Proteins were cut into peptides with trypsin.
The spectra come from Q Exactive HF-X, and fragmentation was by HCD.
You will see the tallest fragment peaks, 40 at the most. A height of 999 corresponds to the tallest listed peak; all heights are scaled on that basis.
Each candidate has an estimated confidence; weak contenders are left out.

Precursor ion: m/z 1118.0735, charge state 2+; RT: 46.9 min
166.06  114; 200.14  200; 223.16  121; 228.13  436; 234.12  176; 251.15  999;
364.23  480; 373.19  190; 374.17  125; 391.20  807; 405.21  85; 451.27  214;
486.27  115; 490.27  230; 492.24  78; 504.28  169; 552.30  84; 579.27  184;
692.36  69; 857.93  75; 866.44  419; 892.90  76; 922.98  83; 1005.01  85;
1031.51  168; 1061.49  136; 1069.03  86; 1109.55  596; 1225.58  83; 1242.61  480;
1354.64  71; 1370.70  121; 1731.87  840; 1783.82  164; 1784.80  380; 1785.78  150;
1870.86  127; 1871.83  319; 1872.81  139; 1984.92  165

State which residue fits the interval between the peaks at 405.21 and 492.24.
The residue matching the gap of 87.03 is serine (S), residue mass 87.03.

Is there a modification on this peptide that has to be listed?
No modifications to list.

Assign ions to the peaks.
y4+ 405.21, y5+ 492.24, y6+ 579.27, y7+ 692.36, y10+ 1031.51, y12+ 1242.61, y13+ 1370.70, y16+ 1731.87, y16++ 866.44, y17++ 922.98, b2+ 228.13, b3+ 391.20, b4+ 504.28, y12-NH3+ 1225.58, y16-NH3++ 857.93, b3-H2O+ 373.19, b3-NH3+ 374.17, b4-H2O+ 486.27, a2+ 200.14, precursor-NH3++ 1109.55, internal-PTYK 490.27

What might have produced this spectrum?
  QVYIPTYKPNPNQISSSNGK 0.99

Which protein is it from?
Metastasis-associated protein MTA3 (Mta3, Q924K8), residues 335 to 354.

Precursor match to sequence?
The expected m/z is 1118.0738, making the error -0.3 ppm.